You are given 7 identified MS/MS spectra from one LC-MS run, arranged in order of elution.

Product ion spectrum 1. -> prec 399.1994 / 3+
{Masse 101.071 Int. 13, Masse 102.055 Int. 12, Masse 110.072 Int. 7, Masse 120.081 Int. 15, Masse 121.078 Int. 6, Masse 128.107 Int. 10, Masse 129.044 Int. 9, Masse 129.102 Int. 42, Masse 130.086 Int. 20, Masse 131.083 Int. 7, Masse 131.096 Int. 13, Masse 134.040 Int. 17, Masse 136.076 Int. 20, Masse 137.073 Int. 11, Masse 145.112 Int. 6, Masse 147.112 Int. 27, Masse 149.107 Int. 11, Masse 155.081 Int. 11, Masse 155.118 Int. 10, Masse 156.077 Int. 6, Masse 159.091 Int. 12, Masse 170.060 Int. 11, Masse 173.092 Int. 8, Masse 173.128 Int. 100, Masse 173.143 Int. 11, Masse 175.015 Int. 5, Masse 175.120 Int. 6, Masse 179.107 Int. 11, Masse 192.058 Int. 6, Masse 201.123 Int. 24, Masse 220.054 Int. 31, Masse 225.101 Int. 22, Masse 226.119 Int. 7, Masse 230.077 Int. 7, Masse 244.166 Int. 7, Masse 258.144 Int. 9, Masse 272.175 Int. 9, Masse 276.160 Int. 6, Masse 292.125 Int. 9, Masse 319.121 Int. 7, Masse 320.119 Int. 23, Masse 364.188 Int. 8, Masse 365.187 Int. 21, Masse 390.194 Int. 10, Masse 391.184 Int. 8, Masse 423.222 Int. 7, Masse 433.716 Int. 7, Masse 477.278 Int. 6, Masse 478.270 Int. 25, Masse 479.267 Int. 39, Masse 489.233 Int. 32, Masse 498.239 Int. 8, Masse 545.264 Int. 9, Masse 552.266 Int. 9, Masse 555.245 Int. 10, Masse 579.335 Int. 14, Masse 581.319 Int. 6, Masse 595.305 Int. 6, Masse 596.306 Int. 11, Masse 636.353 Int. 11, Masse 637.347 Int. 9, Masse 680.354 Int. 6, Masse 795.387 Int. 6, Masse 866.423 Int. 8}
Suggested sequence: TVEADKEFEK, confident, 99%
Formula: C52H82N12O20
Order not shown by the fragments: T1-V2, F8-E9
Marked peaks:
{Masse 101.071 Int. 13 <?>, Masse 102.055 Int. 12 <imm E>, Masse 110.072 Int. 7 <?>, Masse 120.081 Int. 15 <imm F>, Masse 121.078 Int. 6 <?>, Masse 128.107 Int. 10 <?>, Masse 129.044 Int. 9 <?>, Masse 129.102 Int. 42 <y1-18>, Masse 130.086 Int. 20 <y1-17>, Masse 131.083 Int. 7 <?>, Masse 131.096 Int. 13 <?>, Masse 134.040 Int. 17 <?>, Masse 136.076 Int. 20 <?>, Masse 137.073 Int. 11 <?>, Masse 145.112 Int. 6 <?>, Masse 147.112 Int. 27 <y1>, Masse 149.107 Int. 11 <?>, Masse 155.081 Int. 11 <?>, Masse 155.118 Int. 10 <?>, Masse 156.077 Int. 6 <?>, Masse 159.091 Int. 12 <?>, Masse 170.060 Int. 11 <?>, Masse 173.092 Int. 8 <?>, Masse 173.128 Int. 100 <a2>, Masse 173.143 Int. 11 <?>, Masse 175.015 Int. 5 <?>, Masse 175.120 Int. 6 <?>, Masse 179.107 Int. 11 <?>, Masse 192.058 Int. 6 <?>, Masse 201.123 Int. 24 <b2>, Masse 220.054 Int. 31 <?>, Masse 225.101 Int. 22 <?>, Masse 226.119 Int. 7 <?>, Masse 230.077 Int. 7 <?>, Masse 244.166 Int. 7 <?>, Masse 258.144 Int. 9 <y2-18>, Masse 272.175 Int. 9 <?>, Masse 276.160 Int. 6 <?>, Masse 292.125 Int. 9 <?>, Masse 319.121 Int. 7 <?>, Masse 320.119 Int. 23 <?>, Masse 364.188 Int. 8 <?>, Masse 365.187 Int. 21 <?>, Masse 390.194 Int. 10 <?>, Masse 391.184 Int. 8 <?>, Masse 423.222 Int. 7 <y3>, Masse 433.716 Int. 7 <y7(2+)>, Masse 477.278 Int. 6 <?>, Masse 478.270 Int. 25 <?>, Masse 479.267 Int. 39 <?>, Masse 489.233 Int. 32 <y8-18(2+)>, Masse 498.239 Int. 8 <y8(2+)>, Masse 545.264 Int. 9 <?>, Masse 552.266 Int. 9 <y4>, Masse 555.245 Int. 10 <?>, Masse 579.335 Int. 14 <?>, Masse 581.319 Int. 6 <?>, Masse 595.305 Int. 6 <?>, Masse 596.306 Int. 11 <?>, Masse 636.353 Int. 11 <?>, Masse 637.347 Int. 9 <?>, Masse 680.354 Int. 6 <y5>, Masse 795.387 Int. 6 <y6>, Masse 866.423 Int. 8 <y7>}

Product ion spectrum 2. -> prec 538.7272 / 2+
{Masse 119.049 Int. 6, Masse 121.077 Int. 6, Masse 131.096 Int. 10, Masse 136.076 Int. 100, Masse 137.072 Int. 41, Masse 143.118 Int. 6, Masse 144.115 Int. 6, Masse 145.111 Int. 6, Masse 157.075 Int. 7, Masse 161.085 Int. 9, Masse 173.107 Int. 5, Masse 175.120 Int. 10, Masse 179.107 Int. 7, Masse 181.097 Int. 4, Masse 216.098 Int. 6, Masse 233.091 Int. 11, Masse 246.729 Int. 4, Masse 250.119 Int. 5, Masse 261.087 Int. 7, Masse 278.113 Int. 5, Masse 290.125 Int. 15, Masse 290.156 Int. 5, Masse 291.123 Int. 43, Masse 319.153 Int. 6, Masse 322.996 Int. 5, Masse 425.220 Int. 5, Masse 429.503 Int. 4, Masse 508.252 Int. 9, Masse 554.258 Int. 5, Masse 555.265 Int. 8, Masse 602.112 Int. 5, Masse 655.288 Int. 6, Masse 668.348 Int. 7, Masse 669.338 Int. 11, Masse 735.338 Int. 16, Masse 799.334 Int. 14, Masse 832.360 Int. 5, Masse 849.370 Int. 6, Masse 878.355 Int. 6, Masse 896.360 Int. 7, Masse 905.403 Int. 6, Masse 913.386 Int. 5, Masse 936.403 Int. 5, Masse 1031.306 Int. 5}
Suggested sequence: YNGSM(+15.99)DAFR, confident, 99%
Formula: C45H65N13O16S
Order not shown by the fragments: G3-S4, D6-F8
Marked peaks:
{Masse 119.049 Int. 6 <?>, Masse 121.077 Int. 6 <?>, Masse 131.096 Int. 10 <?>, Masse 136.076 Int. 100 <imm Y>, Masse 137.072 Int. 41 <?>, Masse 143.118 Int. 6 <?>, Masse 144.115 Int. 6 <?>, Masse 145.111 Int. 6 <?>, Masse 157.075 Int. 7 <?>, Masse 161.085 Int. 9 <?>, Masse 173.107 Int. 5 <?>, Masse 175.120 Int. 10 <y1>, Masse 179.107 Int. 7 <?>, Masse 181.097 Int. 4 <?>, Masse 216.098 Int. 6 <?>, Masse 233.091 Int. 11 <?>, Masse 246.729 Int. 4 <?>, Masse 250.119 Int. 5 <a2>, Masse 261.087 Int. 7 <b2-17>, Masse 278.113 Int. 5 <b2>, Masse 290.125 Int. 15 <?>, Masse 290.156 Int. 5 <?>, Masse 291.123 Int. 43 <?>, Masse 319.153 Int. 6 <?>, Masse 322.996 Int. 5 <?>, Masse 425.220 Int. 5 <?>, Masse 429.503 Int. 4 <?>, Masse 508.252 Int. 9 <y4>, Masse 554.258 Int. 5 <?>, Masse 555.265 Int. 8 <?>, Masse 602.112 Int. 5 <?>, Masse 655.288 Int. 6 <y5>, Masse 668.348 Int. 7 <?>, Masse 669.338 Int. 11 <?>, Masse 735.338 Int. 16 <y7-64>, Masse 799.334 Int. 14 <y7>, Masse 832.360 Int. 5 <?>, Masse 849.370 Int. 6 <?>, Masse 878.355 Int. 6 <?>, Masse 896.360 Int. 7 <y8-17>, Masse 905.403 Int. 6 <?>, Masse 913.386 Int. 5 <y8>, Masse 936.403 Int. 5 <?>, Masse 1031.306 Int. 5 <?>}

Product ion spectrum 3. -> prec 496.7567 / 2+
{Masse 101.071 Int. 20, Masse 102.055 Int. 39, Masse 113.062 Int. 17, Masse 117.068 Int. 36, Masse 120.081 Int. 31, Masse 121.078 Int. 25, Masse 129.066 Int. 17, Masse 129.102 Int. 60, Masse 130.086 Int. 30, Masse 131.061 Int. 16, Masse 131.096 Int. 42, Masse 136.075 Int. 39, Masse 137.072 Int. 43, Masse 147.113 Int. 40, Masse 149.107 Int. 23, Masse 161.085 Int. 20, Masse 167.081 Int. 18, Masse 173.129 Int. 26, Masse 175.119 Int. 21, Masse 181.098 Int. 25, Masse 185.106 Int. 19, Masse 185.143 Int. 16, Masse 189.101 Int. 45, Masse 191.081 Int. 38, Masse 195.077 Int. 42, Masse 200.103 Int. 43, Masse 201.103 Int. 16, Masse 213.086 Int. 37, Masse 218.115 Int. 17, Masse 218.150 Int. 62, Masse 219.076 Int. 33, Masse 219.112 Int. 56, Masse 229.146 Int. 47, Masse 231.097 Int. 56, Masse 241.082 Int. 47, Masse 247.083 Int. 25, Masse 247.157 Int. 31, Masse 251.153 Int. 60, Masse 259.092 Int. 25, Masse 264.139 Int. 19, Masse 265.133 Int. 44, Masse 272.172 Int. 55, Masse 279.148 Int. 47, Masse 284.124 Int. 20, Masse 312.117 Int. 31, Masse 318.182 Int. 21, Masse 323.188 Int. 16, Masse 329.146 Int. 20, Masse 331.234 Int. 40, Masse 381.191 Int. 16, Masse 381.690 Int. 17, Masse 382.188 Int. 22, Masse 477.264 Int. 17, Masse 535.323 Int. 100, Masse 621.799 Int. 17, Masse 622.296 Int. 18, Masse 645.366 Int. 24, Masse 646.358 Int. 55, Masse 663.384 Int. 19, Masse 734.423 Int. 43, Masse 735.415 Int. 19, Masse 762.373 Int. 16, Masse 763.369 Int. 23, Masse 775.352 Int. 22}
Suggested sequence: EEAQGFLAK, confident, 99%
Formula: C44H69N11O15
Order not shown by the fragments: G5-F6
Marked peaks:
{Masse 101.071 Int. 20 <imm Q>, Masse 102.055 Int. 39 <a1>, Masse 113.062 Int. 17 <?>, Masse 117.068 Int. 36 <?>, Masse 120.081 Int. 31 <imm F>, Masse 121.078 Int. 25 <?>, Masse 129.066 Int. 17 <?>, Masse 129.102 Int. 60 <y1-18>, Masse 130.086 Int. 30 <y1-17>, Masse 131.061 Int. 16 <?>, Masse 131.096 Int. 42 <?>, Masse 136.075 Int. 39 <?>, Masse 137.072 Int. 43 <?>, Masse 147.113 Int. 40 <y1>, Masse 149.107 Int. 23 <?>, Masse 161.085 Int. 20 <?>, Masse 167.081 Int. 18 <?>, Masse 173.129 Int. 26 <?>, Masse 175.119 Int. 21 <?>, Masse 181.098 Int. 25 <?>, Masse 185.106 Int. 19 <?>, Masse 185.143 Int. 16 <?>, Masse 189.101 Int. 45 <?>, Masse 191.081 Int. 38 <?>, Masse 195.077 Int. 42 <?>, Masse 200.103 Int. 43 <?>, Masse 201.103 Int. 16 <?>, Masse 213.086 Int. 37 <?>, Masse 218.115 Int. 17 <?>, Masse 218.150 Int. 62 <y2>, Masse 219.076 Int. 33 <?>, Masse 219.112 Int. 56 <?>, Masse 229.146 Int. 47 <?>, Masse 231.097 Int. 56 <a2>, Masse 241.082 Int. 47 <b2-18>, Masse 247.083 Int. 25 <?>, Masse 247.157 Int. 31 <?>, Masse 251.153 Int. 60 <?>, Masse 259.092 Int. 25 <b2>, Masse 264.139 Int. 19 <?>, Masse 265.133 Int. 44 <?>, Masse 272.172 Int. 55 <?>, Masse 279.148 Int. 47 <?>, Masse 284.124 Int. 20 <?>, Masse 312.117 Int. 31 <b3-18>, Masse 318.182 Int. 21 <internal GFL>, Masse 323.188 Int. 16 <?>, Masse 329.146 Int. 20 <internal EAQ>, Masse 331.234 Int. 40 <y3>, Masse 381.191 Int. 16 <?>, Masse 381.690 Int. 17 <?>, Masse 382.188 Int. 22 <?>, Masse 477.264 Int. 17 <?>, Masse 535.323 Int. 100 <y5>, Masse 621.799 Int. 17 <?>, Masse 622.296 Int. 18 <?>, Masse 645.366 Int. 24 <?>, Masse 646.358 Int. 55 <y6-17>, Masse 663.384 Int. 19 <y6>, Masse 734.423 Int. 43 <y7>, Masse 735.415 Int. 19 <?>, Masse 762.373 Int. 16 <?>, Masse 763.369 Int. 23 <?>, Masse 775.352 Int. 22 <?>}

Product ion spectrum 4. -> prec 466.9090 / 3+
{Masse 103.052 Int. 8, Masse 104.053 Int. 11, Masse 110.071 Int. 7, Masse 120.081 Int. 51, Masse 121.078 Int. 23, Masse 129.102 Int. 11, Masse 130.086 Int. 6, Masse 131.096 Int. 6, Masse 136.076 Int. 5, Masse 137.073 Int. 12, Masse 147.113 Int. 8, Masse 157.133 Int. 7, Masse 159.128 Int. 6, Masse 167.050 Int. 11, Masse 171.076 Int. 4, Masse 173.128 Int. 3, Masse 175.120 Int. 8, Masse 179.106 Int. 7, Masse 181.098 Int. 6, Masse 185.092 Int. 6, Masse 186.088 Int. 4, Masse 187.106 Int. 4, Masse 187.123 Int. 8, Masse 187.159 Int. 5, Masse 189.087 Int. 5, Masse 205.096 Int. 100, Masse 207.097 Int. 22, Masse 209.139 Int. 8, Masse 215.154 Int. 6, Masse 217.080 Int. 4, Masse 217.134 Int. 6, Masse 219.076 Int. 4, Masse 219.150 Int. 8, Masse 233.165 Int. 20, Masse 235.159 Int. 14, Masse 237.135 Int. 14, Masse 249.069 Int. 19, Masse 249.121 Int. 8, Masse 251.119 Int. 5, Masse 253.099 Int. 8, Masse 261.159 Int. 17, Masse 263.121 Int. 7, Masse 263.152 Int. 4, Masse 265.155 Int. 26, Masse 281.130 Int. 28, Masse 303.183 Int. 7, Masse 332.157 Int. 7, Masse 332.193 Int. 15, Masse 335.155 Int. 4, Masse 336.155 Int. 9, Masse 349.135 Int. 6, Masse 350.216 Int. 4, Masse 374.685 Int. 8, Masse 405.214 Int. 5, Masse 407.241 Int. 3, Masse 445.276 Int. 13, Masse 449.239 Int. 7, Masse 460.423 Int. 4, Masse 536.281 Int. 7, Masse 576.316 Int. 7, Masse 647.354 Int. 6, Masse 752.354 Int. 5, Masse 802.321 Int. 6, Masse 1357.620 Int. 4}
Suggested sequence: HVIGETDAMIGQK, confident, 99%
Formula: C59H99N17O20S
Order not shown by the fragments: H1-V2, T6-D7, G11-Q12
Marked peaks:
{Masse 103.052 Int. 8 <?>, Masse 104.053 Int. 11 <imm M>, Masse 110.071 Int. 7 <imm H>, Masse 120.081 Int. 51 <?>, Masse 121.078 Int. 23 <?>, Masse 129.102 Int. 11 <y1-18>, Masse 130.086 Int. 6 <y1-17>, Masse 131.096 Int. 6 <?>, Masse 136.076 Int. 5 <?>, Masse 137.073 Int. 12 <?>, Masse 147.113 Int. 8 <y1>, Masse 157.133 Int. 7 <?>, Masse 159.128 Int. 6 <?>, Masse 167.050 Int. 11 <?>, Masse 171.076 Int. 4 <?>, Masse 173.128 Int. 3 <?>, Masse 175.120 Int. 8 <?>, Masse 179.106 Int. 7 <?>, Masse 181.098 Int. 6 <?>, Masse 185.092 Int. 6 <?>, Masse 186.088 Int. 4 <?>, Masse 187.106 Int. 4 <?>, Masse 187.123 Int. 8 <?>, Masse 187.159 Int. 5 <?>, Masse 189.087 Int. 5 <?>, Masse 205.096 Int. 100 <?>, Masse 207.097 Int. 22 <?>, Masse 209.139 Int. 8 <a2>, Masse 215.154 Int. 6 <?>, Masse 217.080 Int. 4 <?>, Masse 217.134 Int. 6 <?>, Masse 219.076 Int. 4 <?>, Masse 219.150 Int. 8 <?>, Masse 233.165 Int. 20 <?>, Masse 235.159 Int. 14 <?>, Masse 237.135 Int. 14 <b2>, Masse 249.069 Int. 19 <?>, Masse 249.121 Int. 8 <?>, Masse 251.119 Int. 5 <?>, Masse 253.099 Int. 8 <?>, Masse 261.159 Int. 17 <?>, Masse 263.121 Int. 7 <?>, Masse 263.152 Int. 4 <?>, Masse 265.155 Int. 26 <?>, Masse 281.130 Int. 28 <?>, Masse 303.183 Int. 7 <?>, Masse 332.157 Int. 7 <?>, Masse 332.193 Int. 15 <y3>, Masse 335.155 Int. 4 <?>, Masse 336.155 Int. 9 <?>, Masse 349.135 Int. 6 <?>, Masse 350.216 Int. 4 <b3>, Masse 374.685 Int. 8 <?>, Masse 405.214 Int. 5 <?>, Masse 407.241 Int. 3 <b4>, Masse 445.276 Int. 13 <y4>, Masse 449.239 Int. 7 <?>, Masse 460.423 Int. 4 <?>, Masse 536.281 Int. 7 <b5>, Masse 576.316 Int. 7 <y5>, Masse 647.354 Int. 6 <y6>, Masse 752.354 Int. 5 <b7>, Masse 802.321 Int. 6 <?>, Masse 1357.620 Int. 4 <?>}

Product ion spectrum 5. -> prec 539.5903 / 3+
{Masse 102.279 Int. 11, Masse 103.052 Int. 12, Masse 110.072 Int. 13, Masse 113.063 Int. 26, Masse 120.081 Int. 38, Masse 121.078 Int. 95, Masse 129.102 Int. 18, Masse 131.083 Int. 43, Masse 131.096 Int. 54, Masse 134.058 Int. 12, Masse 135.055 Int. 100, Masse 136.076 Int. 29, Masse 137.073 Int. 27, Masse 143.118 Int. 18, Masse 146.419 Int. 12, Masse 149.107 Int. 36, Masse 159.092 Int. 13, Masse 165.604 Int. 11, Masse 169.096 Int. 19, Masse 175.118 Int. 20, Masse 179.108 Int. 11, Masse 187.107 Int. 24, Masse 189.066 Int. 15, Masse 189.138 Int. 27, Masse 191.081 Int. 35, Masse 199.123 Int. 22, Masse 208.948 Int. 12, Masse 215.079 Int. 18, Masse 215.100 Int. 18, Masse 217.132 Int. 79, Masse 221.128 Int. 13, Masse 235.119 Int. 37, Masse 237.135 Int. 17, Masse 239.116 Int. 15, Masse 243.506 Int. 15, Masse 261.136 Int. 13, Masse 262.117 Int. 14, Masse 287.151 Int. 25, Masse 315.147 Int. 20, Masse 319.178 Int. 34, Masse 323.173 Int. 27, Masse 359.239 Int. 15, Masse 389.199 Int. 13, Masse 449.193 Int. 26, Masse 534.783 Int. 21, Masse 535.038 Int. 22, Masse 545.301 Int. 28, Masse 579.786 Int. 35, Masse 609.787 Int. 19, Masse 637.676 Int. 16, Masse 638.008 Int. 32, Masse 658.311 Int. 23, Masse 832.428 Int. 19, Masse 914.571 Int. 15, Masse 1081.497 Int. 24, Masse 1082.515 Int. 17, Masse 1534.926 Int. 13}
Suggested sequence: VDSPHVEYTDDAIR, probable, 90%
Formula: C69H105N19O26
Order not shown by the fragments: V1-D2, V6-D11, A12-I13
Marked peaks:
{Masse 102.279 Int. 11 <?>, Masse 103.052 Int. 12 <?>, Masse 110.072 Int. 13 <imm H>, Masse 113.063 Int. 26 <?>, Masse 120.081 Int. 38 <?>, Masse 121.078 Int. 95 <?>, Masse 129.102 Int. 18 <?>, Masse 131.083 Int. 43 <?>, Masse 131.096 Int. 54 <?>, Masse 134.058 Int. 12 <?>, Masse 135.055 Int. 100 <?>, Masse 136.076 Int. 29 <imm Y>, Masse 137.073 Int. 27 <?>, Masse 143.118 Int. 18 <?>, Masse 146.419 Int. 12 <?>, Masse 149.107 Int. 36 <?>, Masse 159.092 Int. 13 <?>, Masse 165.604 Int. 11 <?>, Masse 169.096 Int. 19 <?>, Masse 175.118 Int. 20 <y1>, Masse 179.108 Int. 11 <?>, Masse 187.107 Int. 24 <a2>, Masse 189.066 Int. 15 <?>, Masse 189.138 Int. 27 <?>, Masse 191.081 Int. 35 <?>, Masse 199.123 Int. 22 <?>, Masse 208.948 Int. 12 <?>, Masse 215.079 Int. 18 <?>, Masse 215.100 Int. 18 <b2>, Masse 217.132 Int. 79 <?>, Masse 221.128 Int. 13 <?>, Masse 235.119 Int. 37 <?>, Masse 237.135 Int. 17 <?>, Masse 239.116 Int. 15 <?>, Masse 243.506 Int. 15 <?>, Masse 261.136 Int. 13 <?>, Masse 262.117 Int. 14 <?>, Masse 287.151 Int. 25 <?>, Masse 315.147 Int. 20 <?>, Masse 319.178 Int. 34 <?>, Masse 323.173 Int. 27 <?>, Masse 359.239 Int. 15 <y3>, Masse 389.199 Int. 13 <?>, Masse 449.193 Int. 26 <?>, Masse 534.783 Int. 21 <?>, Masse 535.038 Int. 22 <?>, Masse 545.301 Int. 28 <?>, Masse 579.786 Int. 35 <?>, Masse 609.787 Int. 19 <y10(2+)>, Masse 637.676 Int. 16 <?>, Masse 638.008 Int. 32 <?>, Masse 658.311 Int. 23 <y11(2+)>, Masse 832.428 Int. 19 <?>, Masse 914.571 Int. 15 <?>, Masse 1081.497 Int. 24 <y9>, Masse 1082.515 Int. 17 <?>, Masse 1534.926 Int. 13 <?>}

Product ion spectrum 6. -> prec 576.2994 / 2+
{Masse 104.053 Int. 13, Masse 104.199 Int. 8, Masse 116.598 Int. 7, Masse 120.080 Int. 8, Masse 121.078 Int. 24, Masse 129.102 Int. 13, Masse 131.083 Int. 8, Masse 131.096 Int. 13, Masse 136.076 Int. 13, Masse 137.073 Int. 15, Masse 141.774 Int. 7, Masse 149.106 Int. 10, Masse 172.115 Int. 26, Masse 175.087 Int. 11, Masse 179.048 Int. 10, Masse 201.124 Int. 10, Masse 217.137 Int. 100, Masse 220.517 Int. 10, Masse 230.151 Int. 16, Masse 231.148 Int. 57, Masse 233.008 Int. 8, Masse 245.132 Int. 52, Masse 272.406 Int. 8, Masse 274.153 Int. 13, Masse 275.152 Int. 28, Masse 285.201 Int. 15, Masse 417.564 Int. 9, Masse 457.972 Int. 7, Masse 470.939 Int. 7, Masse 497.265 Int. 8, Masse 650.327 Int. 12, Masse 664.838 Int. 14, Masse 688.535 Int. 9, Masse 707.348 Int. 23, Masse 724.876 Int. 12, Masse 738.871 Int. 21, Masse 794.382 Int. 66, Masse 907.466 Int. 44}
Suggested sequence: MIISGGSAYPR, probable, 90%
Formula: C50H82N14O15S
Order not shown by the fragments: M1-I2, G6-R11
Marked peaks:
{Masse 104.053 Int. 13 <imm M>, Masse 104.199 Int. 8 <?>, Masse 116.598 Int. 7 <?>, Masse 120.080 Int. 8 <?>, Masse 121.078 Int. 24 <?>, Masse 129.102 Int. 13 <?>, Masse 131.083 Int. 8 <?>, Masse 131.096 Int. 13 <?>, Masse 136.076 Int. 13 <imm Y>, Masse 137.073 Int. 15 <?>, Masse 141.774 Int. 7 <?>, Masse 149.106 Int. 10 <?>, Masse 172.115 Int. 26 <?>, Masse 175.087 Int. 11 <?>, Masse 179.048 Int. 10 <?>, Masse 201.124 Int. 10 <internal IS>, Masse 217.137 Int. 100 <a2>, Masse 220.517 Int. 10 <?>, Masse 230.151 Int. 16 <?>, Masse 231.148 Int. 57 <?>, Masse 233.008 Int. 8 <?>, Masse 245.132 Int. 52 <b2>, Masse 272.406 Int. 8 <?>, Masse 274.153 Int. 13 <?>, Masse 275.152 Int. 28 <?>, Masse 285.201 Int. 15 <?>, Masse 417.564 Int. 9 <?>, Masse 457.972 Int. 7 <?>, Masse 470.939 Int. 7 <?>, Masse 497.265 Int. 8 <?>, Masse 650.327 Int. 12 <y6>, Masse 664.838 Int. 14 <?>, Masse 688.535 Int. 9 <?>, Masse 707.348 Int. 23 <y7>, Masse 724.876 Int. 12 <?>, Masse 738.871 Int. 21 <?>, Masse 794.382 Int. 66 <y8>, Masse 907.466 Int. 44 <y9>}

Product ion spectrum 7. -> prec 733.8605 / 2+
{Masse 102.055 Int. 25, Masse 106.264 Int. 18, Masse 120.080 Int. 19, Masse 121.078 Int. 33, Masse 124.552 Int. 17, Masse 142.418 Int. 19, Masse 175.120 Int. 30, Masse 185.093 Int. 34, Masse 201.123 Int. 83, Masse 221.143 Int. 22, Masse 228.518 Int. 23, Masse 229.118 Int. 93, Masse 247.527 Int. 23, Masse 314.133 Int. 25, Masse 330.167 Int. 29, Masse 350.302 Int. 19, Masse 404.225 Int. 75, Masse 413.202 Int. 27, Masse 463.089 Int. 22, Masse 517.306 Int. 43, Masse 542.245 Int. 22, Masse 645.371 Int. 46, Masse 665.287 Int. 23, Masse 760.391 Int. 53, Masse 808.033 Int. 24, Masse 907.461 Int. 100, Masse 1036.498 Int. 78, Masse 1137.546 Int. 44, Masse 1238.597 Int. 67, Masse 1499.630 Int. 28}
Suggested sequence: VETTEFDQLGTAR, confident, 99%
Formula: C62H99N17O24
Order not shown by the fragments: V1-E2, G10-A12
Marked peaks:
{Masse 102.055 Int. 25 <imm E>, Masse 106.264 Int. 18 <?>, Masse 120.080 Int. 19 <imm F>, Masse 121.078 Int. 33 <?>, Masse 124.552 Int. 17 <?>, Masse 142.418 Int. 19 <?>, Masse 175.120 Int. 30 <y1>, Masse 185.093 Int. 34 <?>, Masse 201.123 Int. 83 <a2>, Masse 221.143 Int. 22 <?>, Masse 228.518 Int. 23 <?>, Masse 229.118 Int. 93 <b2>, Masse 247.527 Int. 23 <?>, Masse 314.133 Int. 25 <?>, Masse 330.167 Int. 29 <b3>, Masse 350.302 Int. 19 <?>, Masse 404.225 Int. 75 <y4>, Masse 413.202 Int. 27 <b4-18>, Masse 463.089 Int. 22 <?>, Masse 517.306 Int. 43 <y5>, Masse 542.245 Int. 22 <b5-18>, Masse 645.371 Int. 46 <y6>, Masse 665.287 Int. 23 <?>, Masse 760.391 Int. 53 <y7>, Masse 808.033 Int. 24 <?>, Masse 907.461 Int. 100 <y8>, Masse 1036.498 Int. 78 <y9>, Masse 1137.546 Int. 44 <y10>, Masse 1238.597 Int. 67 <y11>, Masse 1499.630 Int. 28 <?>}

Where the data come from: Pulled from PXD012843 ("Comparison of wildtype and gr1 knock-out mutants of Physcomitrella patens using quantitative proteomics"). Biological source: Physcomitrium patens. Sample details: material: protonema; treatment: low light; mixed genotypes: wild type background (plastid roGFP2 sensor line) and gr1 knockout. Peptides were produced with trypsin as the protease. These are HCD spectra acquired on Q Exactive.